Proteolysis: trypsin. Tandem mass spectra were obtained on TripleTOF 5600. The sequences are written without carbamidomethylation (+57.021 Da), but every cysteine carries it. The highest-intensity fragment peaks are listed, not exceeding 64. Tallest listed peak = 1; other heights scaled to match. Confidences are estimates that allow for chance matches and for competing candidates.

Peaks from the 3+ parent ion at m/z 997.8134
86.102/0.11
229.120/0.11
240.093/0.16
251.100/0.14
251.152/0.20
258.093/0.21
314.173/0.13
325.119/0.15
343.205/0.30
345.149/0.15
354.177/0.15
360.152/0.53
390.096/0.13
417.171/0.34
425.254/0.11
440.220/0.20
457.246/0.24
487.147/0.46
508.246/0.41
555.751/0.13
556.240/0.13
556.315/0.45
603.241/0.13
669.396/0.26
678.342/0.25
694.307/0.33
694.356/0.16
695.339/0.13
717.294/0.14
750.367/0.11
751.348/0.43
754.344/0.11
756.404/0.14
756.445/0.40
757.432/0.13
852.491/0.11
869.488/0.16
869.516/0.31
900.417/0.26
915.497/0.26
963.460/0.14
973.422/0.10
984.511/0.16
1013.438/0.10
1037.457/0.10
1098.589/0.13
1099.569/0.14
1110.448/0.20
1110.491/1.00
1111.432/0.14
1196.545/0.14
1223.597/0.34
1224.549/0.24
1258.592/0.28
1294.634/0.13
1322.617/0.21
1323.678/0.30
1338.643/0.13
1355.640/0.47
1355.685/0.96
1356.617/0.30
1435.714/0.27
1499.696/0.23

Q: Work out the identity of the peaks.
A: y3+ 343.205; y4+ 457.246; y5+ 556.315; y6+ 669.396; y7+ 756.445; y8+ 869.516; y10+ 1098.589; y12+ 1355.685; y12++ 678.342; y14++ 750.367; b2+ 251.152; b4+ 508.246; b6+ 751.348; b9+ 1110.491; b9++ 555.751; b10+ 1223.597; b12+ 1435.714; y4-NH3+ 440.220; y8-NH3+ 852.491; y12-NH3+ 1338.643; DL internal 229.120; PFD internal 360.152

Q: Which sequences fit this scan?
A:
  HIQEWGPFDLVIGGSPCNDLSIVNPAR: 0.99